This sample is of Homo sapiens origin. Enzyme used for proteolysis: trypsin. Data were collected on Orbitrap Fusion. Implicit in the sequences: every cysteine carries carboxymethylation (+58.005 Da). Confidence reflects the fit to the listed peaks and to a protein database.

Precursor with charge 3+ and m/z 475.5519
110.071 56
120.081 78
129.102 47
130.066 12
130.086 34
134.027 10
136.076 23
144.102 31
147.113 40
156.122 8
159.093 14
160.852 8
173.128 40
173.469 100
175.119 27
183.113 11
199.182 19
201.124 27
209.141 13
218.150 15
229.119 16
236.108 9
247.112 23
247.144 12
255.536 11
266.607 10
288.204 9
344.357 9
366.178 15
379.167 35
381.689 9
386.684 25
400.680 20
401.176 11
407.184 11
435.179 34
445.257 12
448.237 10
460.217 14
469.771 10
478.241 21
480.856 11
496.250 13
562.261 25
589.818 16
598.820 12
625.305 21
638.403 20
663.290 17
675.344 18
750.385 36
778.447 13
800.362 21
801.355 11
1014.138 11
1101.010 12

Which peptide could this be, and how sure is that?
[Gln->pyro-Glu]-QWHVEHFVCAK
ID confidence: almost certain

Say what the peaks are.
* 147.113 = y1
* 218.150 = y2
* 379.167 = y3
* 478.241 = y4
* 625.305 = y5
* 381.689 = y6++
* 435.179 = b3
* 663.290 = b5
* 800.362 = b6
* 400.680 = b6++
* 129.102 = y1-H2O
* 130.086 = y1-NH3
* 201.124 = y2-NH3
* 407.184 = a3
* 366.178 = HVE internal
* 110.071 = H immonium
* 120.081 = F immonium
* 159.093 = W immonium